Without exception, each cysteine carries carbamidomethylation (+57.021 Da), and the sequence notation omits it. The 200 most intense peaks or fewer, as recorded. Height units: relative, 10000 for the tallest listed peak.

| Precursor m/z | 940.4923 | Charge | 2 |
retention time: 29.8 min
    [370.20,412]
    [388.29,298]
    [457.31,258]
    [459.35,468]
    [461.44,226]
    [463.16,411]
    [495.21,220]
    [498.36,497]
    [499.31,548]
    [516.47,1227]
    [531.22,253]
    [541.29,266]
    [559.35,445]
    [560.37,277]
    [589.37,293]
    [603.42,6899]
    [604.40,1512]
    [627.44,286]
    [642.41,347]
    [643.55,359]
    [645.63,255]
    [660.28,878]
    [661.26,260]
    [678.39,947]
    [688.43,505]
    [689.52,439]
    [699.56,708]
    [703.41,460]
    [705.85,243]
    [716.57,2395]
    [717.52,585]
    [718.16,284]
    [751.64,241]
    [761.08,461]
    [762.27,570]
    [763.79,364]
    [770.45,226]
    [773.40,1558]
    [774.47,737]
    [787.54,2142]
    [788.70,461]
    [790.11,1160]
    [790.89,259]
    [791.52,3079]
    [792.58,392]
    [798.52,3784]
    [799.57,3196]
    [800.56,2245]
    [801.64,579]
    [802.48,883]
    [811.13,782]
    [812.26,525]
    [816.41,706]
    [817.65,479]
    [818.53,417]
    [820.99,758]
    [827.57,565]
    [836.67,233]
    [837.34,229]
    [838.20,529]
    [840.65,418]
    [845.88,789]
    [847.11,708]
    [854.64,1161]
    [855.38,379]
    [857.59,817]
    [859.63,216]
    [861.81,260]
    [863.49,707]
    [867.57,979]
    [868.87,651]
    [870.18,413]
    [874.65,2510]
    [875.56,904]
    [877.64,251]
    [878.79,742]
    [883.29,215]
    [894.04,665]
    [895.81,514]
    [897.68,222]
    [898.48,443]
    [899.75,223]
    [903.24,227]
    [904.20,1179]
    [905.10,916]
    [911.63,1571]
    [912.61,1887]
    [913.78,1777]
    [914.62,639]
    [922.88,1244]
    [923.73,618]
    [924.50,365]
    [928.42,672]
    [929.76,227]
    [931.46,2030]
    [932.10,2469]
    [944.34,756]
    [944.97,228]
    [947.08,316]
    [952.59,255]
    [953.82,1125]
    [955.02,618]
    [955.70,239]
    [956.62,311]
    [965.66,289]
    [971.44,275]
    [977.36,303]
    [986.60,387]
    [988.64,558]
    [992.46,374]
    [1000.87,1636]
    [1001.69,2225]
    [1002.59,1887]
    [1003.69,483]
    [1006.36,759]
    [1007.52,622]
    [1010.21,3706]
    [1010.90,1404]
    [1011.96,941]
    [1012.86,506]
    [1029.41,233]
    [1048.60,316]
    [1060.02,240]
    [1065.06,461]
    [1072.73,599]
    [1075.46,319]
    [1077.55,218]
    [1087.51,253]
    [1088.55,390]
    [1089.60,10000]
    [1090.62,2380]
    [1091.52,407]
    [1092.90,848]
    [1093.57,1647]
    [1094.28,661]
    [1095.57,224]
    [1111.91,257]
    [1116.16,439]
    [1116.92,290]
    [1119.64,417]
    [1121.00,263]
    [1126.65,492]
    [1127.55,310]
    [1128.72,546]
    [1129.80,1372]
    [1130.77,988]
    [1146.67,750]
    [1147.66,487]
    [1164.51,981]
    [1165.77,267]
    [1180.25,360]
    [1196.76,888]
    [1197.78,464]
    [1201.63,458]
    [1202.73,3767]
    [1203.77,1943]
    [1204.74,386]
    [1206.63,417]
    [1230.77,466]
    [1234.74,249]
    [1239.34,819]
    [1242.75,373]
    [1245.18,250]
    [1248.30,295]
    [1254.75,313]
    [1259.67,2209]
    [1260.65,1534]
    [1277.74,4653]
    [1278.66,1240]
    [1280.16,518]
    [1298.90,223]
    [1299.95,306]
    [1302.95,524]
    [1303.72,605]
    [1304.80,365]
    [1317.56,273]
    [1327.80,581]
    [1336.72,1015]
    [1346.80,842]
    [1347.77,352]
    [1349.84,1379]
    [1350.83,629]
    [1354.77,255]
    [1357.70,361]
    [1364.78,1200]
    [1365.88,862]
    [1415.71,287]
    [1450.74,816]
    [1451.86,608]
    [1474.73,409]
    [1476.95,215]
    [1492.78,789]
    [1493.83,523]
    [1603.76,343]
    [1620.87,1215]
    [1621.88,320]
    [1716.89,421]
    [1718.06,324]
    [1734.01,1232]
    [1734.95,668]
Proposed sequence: TAEQTFISQSALSQQIK
Estimated confidence: 0.99
Other candidates: nothing close
Molecular formula: C81H134N22O29
Calculated monoisotopic mass: 1878.9687 Da
Mass error: +0.7 ppm
Bonds covered: 15 of 16
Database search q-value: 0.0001
Precursor neutral mass: 1878.970 Da
Stretches of unproven order: T1-A2
What each peak is:
m/z 388.29: y3 +QIK
m/z 516.47: y4 +Q
m/z 603.42: y5 +S
m/z 716.57: y6 +L
m/z 787.54: y7 +A
m/z 874.65: y8 +S
m/z 1002.59: y9 +Q
m/z 1089.60: y10 +S
m/z 1202.73: y11 +I
m/z 1349.84: y12 +F
m/z 1450.74: y13 +T
m/z 790.11: y14++ +Q
m/z 854.64: y15++ +E
m/z 531.22: b5
m/z 678.39: b6 +F
m/z 791.52: b7 +I
m/z 1093.57: b10 +SQS
m/z 1164.51: b11 +A
m/z 1277.74: b12 +L
m/z 1364.78: b13 +S
m/z 1492.78: b14 +Q
m/z 1620.87: b15 +Q
m/z 1734.01: b16 +I
m/z 498.36: y4-H2O
m/z 499.31: y4-NH3
m/z 660.28: b6-H2O
m/z 773.40: b7-H2O
m/z 1146.67: b11-H2O
m/z 1259.67: b12-H2O
m/z 1346.80: b13-H2O
m/z 1716.89: b16-NH3
m/z 1336.72: a13
m/z 931.46: prec-H2O++
m/z 604.40: y5 iso1
m/z 717.52: y6 iso1
m/z 788.70: y7 iso1
m/z 792.58: b7 iso1
m/z 875.56: y8 iso1
m/z 1003.69: y9 iso1
m/z 1090.62: y10 iso1
m/z 1203.77: y11 iso1
m/z 1278.66: b12 iso1
m/z 1350.83: y12 iso1
m/z 1365.88: b13 iso1
m/z 1451.86: y13 iso1
m/z 1493.83: b14 iso1
m/z 1621.88: b15 iso1
m/z 1718.06: b16-NH3 iso1
m/z 1734.95: b16 iso1

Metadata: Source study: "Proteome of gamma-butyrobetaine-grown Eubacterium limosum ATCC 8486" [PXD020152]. Organism of origin: Eubacterium limosum. Recorded for this sample: strain: ATCC 8486; genome: CP019962.1; material: cells; treatment: gamma-butyrobetaine as growth substrate; dose: 50 mM; medium: defined anaerobic low salt medium. The enzyme used for digestion was trypsin. Measurements were performed with Orbitrap Fusion as the instrument. Expect fragment mass errors of up to 0.5 m/z.